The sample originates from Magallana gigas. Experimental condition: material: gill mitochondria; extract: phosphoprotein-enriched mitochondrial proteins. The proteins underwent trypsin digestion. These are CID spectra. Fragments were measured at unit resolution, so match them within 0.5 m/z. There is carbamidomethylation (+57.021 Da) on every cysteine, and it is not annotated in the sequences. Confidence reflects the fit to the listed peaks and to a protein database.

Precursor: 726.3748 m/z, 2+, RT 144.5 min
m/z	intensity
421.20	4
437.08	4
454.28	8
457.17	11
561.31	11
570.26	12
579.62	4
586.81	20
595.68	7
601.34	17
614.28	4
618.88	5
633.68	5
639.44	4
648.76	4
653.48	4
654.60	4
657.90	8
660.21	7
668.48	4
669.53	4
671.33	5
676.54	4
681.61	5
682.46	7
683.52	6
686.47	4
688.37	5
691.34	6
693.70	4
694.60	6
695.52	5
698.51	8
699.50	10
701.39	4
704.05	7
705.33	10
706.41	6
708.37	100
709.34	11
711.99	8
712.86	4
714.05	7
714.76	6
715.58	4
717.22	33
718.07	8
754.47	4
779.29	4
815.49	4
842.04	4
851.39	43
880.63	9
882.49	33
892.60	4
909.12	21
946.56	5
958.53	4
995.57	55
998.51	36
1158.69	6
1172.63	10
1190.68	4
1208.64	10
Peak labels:
  454.28 b4
  457.17 y4
  570.26 y5
  601.34 b5
  698.51 b6
  717.22 p-18(2+)
  754.47 y7
  851.39 y8
  882.49 b8
  995.57 b9
  998.51 y9
  1158.69 b10
  1190.68 y11-18
  1208.64 y11
Matches:
1) NEPIFPALIYSST - 99%
Error: +0.4 ppm; Share of listed intensity explained: 41%; Bonds covered: 7 of 12; Neutral mass: 1450.735 Da; Termini: one end was not made by the enzyme; Order not shown by the fragments: N1-E2, P3-I4, A7-L8, S11-T13